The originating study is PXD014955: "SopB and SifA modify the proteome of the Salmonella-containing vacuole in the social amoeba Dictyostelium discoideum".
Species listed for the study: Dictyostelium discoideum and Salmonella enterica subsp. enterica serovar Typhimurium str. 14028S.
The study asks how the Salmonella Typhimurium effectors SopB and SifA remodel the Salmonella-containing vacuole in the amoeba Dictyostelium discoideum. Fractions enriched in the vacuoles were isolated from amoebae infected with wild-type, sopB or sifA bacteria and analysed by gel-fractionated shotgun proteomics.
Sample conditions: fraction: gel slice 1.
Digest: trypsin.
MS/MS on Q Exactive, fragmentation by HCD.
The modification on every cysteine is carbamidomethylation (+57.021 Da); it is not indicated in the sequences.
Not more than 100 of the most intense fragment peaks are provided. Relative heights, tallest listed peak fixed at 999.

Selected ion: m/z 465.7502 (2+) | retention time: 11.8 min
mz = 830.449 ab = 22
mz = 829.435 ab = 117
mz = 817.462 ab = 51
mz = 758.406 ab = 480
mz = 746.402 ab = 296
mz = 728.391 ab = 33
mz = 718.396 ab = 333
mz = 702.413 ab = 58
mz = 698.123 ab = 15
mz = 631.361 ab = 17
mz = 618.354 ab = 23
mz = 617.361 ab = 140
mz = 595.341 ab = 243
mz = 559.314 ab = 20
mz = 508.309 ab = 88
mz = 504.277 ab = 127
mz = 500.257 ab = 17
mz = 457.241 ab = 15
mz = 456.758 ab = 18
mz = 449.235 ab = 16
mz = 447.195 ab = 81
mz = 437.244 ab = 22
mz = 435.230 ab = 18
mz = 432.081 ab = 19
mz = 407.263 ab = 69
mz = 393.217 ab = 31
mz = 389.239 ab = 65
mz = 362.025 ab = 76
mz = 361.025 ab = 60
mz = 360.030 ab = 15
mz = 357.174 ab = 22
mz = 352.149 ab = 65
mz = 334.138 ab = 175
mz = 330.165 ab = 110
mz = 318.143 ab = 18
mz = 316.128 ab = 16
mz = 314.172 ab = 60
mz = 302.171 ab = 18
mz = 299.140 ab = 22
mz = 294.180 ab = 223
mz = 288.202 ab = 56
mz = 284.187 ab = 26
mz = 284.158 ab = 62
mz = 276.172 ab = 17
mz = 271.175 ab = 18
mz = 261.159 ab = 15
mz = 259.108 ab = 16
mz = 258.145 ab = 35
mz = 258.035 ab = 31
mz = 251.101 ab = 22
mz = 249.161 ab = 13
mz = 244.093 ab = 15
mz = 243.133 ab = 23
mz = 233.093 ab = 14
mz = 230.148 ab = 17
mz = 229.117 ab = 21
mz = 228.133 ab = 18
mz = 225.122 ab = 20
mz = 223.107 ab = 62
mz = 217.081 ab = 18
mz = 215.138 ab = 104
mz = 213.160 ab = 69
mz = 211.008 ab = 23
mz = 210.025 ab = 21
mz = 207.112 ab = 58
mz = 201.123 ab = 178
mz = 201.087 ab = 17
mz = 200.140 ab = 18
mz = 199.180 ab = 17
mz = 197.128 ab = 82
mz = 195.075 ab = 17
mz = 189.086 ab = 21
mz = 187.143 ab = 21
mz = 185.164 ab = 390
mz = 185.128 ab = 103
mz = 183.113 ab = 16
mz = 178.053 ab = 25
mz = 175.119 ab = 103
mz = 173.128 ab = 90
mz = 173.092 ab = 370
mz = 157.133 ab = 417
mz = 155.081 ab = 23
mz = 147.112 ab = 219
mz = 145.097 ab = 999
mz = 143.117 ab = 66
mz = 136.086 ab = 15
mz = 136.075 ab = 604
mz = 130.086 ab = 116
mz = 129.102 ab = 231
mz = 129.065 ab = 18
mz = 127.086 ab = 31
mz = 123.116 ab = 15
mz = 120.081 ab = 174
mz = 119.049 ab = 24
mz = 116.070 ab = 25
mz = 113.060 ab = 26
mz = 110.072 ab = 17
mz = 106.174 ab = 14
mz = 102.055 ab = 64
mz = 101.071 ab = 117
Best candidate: TAYSTLFK (prob. 0.99)
Modifications: none
Molecular formula: C44H67N9O13
Precursor mass error: +0.0 ppm
Source protein: Annexin A7 (nxnA, P24639)
Order not fixed by the main ion series: none
What each peak is: a2 145.097, imm(Y) 136.075, y6 758.406, b2 173.092, y5 595.341, y1-H2O 129.102, y2 294.180, y1 147.112, int YST-H2O 334.138, imm(F) 120.081, y7 829.435, y1-NH3 130.086, int TL 215.138, y4 508.309, int TL-H2O 197.128, y3 407.263, int YST 352.149, int STL-H2O 284.158, int YS-CO 223.107, b2-H2O 155.081, int YS 251.101, int ST 189.086, int TL-CO 187.143, int STL 302.171, b3-H2O 318.143, y2-H2O 276.172, int STLF 449.235, int LF 261.159, int YS-H2O 233.093